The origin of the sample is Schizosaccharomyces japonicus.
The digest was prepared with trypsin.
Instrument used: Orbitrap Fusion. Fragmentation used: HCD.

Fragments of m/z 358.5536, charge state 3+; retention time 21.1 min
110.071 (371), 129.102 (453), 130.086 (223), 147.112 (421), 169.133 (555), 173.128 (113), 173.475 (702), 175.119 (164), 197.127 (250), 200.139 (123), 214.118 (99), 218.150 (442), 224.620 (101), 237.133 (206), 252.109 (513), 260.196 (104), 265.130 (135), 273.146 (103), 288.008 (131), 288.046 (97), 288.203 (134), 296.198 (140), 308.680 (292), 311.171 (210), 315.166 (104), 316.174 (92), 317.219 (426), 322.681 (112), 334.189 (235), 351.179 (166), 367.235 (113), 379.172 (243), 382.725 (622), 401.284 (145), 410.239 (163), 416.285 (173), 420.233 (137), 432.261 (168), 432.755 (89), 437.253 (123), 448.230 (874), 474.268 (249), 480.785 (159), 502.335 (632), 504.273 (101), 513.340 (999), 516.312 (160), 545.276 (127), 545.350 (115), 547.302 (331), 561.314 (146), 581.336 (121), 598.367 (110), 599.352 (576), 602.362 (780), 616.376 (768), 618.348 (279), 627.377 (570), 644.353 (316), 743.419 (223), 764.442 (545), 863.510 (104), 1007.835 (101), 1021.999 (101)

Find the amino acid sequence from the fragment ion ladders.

Precursor: m/z 358.5536; charge: 3+; neutral mass: 1072.639 Da.

y series, reading in from the C-terminus, initial value water plus a proton (19.018):
y1 147.112: +128.094 = K
y2 218.150: +71.038 = A
y3 317.219: +99.069 = V
y4 416.285: +99.066 = V
y5 513.340: +97.055 = P
y6 627.377: +114.037 = N
y7 764.442: +137.065 = H
y8 863.510: +99.068 = V
From the last y ion up to MH+: 210.14 = a gap (could be L/I + P, in either order)

Result: (210.14 Da)VHNPVVAK, incomplete where a mass is shown.

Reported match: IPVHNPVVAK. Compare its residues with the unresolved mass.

210.14 Da is IP, whose residues add up to 210.137.
The whole peptide comes to 1072.639 Da, against 1072.639 measured.

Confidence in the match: 99%
Peak assignments:
- 147.112: y(1)
- 218.150: y(2)
- 317.219: y(3)
- 416.285: y(4)
- 513.340: y(5)
- 627.377: y(6)
- 764.442: y(7)
- 382.725: y(7)^2
- 863.510: y(8)
- 432.261: y(8)^2
- 480.785: y(9)^2
- 561.314: b(5)
- 129.102: y(1)-H2O
- 130.086: y(1)-NH3
- 200.139: y(2)-H2O
- 296.198: int PVV
- 311.171: int NPV
- 334.189: int PVH
- 351.179: int VHN
- 367.235: int PVVA
- 410.239: int NPVV
- 448.230: int PVHN
- 644.353: int PVHNPV
- 110.071: imm H